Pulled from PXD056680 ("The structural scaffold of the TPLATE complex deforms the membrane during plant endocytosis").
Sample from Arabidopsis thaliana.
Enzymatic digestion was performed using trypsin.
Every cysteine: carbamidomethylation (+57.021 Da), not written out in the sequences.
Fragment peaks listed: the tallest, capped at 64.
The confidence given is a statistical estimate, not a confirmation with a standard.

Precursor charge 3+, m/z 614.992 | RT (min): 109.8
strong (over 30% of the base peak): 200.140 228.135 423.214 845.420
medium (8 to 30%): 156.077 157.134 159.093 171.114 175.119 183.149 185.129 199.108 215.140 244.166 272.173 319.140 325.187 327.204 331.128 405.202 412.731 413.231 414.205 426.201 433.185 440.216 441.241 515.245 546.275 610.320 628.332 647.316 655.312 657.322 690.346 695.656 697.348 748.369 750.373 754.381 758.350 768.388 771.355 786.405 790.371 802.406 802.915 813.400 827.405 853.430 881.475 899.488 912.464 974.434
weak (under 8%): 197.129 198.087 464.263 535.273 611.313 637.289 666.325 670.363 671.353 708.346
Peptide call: ALNDTIITGVPTTINYH, 99%
Elemental formula: C82H131N21O27
Cleavages seen: 12 of 16
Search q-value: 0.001
Neutral mass: 1841.954 Da
Specificity: one end was not made by the enzyme
Order not shown by the fragments: A1-L2, N3-D4, I7-G9
Explained peaks:
- y1, 156.08
- a2, 157.13
- PT-CO internal, 171.11
- b2, 185.13
- VP internal, 197.13
- PT internal, 199.11
- LN-CO internal, 200.14
- TI internal, 215.14
- LN internal, 228.14
- y2, 319.14
- NDT internal, 331.13
- b4, 414.21
- y7++, 423.21
- y3, 433.19
- b5, 515.25
- y4, 546.28
- b6-H2O, 610.32
- b6-NH3, 611.31
- b6, 628.33
- y5, 647.32
- PTTINY internal, 690.35
- y6, 748.37
- y7-H2O, 827.41
- y7, 845.42
- b9-H2O, 881.48
- b9, 899.49